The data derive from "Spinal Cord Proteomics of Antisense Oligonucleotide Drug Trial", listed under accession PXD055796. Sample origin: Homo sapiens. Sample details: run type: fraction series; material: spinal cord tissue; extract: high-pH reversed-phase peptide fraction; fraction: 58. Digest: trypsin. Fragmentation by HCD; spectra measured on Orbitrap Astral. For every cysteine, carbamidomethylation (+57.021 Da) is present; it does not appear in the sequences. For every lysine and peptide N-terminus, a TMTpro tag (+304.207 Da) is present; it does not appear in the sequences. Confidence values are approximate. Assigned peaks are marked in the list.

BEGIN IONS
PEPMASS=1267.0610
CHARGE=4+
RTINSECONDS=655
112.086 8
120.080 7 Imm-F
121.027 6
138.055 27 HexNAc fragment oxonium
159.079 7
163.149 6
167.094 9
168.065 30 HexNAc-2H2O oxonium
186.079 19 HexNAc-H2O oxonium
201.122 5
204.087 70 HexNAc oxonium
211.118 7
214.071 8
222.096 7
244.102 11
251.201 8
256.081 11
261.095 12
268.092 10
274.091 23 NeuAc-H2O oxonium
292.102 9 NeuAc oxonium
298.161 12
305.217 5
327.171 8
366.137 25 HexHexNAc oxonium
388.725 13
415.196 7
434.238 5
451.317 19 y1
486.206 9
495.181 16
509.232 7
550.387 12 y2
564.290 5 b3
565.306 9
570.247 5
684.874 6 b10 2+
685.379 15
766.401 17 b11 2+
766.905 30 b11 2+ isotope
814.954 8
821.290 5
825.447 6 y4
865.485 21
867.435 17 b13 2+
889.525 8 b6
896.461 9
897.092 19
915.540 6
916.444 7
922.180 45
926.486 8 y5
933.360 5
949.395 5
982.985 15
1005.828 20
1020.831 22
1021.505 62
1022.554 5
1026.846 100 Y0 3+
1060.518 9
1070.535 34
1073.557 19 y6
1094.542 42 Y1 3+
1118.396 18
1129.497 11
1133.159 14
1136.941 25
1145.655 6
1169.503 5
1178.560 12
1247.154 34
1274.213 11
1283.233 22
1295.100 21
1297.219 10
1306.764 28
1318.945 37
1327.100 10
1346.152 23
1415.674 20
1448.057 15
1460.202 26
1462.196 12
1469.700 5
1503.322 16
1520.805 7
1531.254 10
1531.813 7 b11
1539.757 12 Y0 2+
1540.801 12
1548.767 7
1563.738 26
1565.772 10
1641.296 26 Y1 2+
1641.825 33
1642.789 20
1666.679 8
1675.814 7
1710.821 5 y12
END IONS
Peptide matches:
1) DGSIVIHNLDYSDNGTFTCDVK plus an N-glycan near 1986 Da; its composition is open, taking the precursor as the M+1 isotope peak (90%)